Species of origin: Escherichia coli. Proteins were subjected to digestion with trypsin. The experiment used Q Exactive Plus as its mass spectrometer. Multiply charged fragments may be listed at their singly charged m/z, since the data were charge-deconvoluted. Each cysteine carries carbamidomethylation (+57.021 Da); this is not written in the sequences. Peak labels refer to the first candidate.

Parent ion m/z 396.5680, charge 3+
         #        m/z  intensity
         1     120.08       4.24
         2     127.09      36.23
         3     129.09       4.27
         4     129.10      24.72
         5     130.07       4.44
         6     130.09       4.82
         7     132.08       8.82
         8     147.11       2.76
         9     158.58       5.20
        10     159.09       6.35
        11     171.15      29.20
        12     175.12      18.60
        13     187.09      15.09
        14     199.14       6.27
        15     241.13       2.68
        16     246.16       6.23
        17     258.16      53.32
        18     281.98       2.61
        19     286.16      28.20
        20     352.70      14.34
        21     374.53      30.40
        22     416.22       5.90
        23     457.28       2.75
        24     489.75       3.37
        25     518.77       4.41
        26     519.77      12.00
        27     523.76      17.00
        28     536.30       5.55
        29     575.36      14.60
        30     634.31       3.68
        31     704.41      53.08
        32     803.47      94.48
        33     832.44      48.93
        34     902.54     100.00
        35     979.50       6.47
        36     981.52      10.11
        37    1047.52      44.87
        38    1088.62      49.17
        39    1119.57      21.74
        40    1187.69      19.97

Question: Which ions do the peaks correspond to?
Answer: y1 +R at 175.12; y5 at 575.36; y6 +E at 704.41; y6^2 at 352.70; y7 +V at 803.47; y8 +V at 902.54; y9 +W at 1088.62; b2 +VW at 286.16; y9-NH3^2 at 536.30; a2 at 258.16; p at 1187.69; int. VV-CO at 171.15; int. VV at 199.14; imm. W at 159.09

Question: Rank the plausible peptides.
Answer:
* VWVVEGSKKR (very high, 99%)

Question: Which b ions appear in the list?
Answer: b2.

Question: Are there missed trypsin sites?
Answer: Yes, 2: after K8 and K9.